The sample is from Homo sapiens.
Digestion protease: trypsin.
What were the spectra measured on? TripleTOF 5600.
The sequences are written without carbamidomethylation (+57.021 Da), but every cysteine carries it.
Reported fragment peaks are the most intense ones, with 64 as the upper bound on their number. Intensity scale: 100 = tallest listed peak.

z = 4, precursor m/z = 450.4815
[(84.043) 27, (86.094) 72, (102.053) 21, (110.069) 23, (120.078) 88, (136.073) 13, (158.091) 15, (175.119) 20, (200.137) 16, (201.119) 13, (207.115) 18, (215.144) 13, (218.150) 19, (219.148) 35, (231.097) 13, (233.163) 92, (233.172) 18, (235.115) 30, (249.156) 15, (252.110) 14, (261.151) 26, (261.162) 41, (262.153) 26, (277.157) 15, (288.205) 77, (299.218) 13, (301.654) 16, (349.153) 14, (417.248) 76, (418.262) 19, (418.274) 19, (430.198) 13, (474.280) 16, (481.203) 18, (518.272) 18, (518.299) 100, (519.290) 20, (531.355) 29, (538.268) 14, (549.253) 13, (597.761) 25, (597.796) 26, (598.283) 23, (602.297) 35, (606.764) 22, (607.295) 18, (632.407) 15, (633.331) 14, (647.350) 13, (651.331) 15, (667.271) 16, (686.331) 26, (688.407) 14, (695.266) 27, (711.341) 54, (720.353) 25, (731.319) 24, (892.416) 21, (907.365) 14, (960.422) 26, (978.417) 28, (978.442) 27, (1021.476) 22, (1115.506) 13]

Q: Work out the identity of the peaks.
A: y1 175.12, y2 288.21, y4 518.30, y5 647.35, y8 978.44, y9 1115.51, y10++ 606.76, y13++ 720.35, b2 261.16, b4 417.25, b5 474.28, y1-NH3 158.09, y8-H2O 960.42, y8-NH3++ 481.20, y9-H2O++ 549.25, y10-H2O++ 597.76, y13-H2O++ 711.34, a2 233.16, HN internal 252.11, PHNCGE internal 695.27, L/I immonium 86.09, H immonium 110.07, F immonium 120.08

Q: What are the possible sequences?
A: IFVGGIPHNCGETELR 99%

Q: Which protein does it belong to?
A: DAZ-associated protein 1 (DAZAP1, Q96EP5), residues 115 to 130.

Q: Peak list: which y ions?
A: y1, y2, y4, y5, y8, y9, y10 and y13.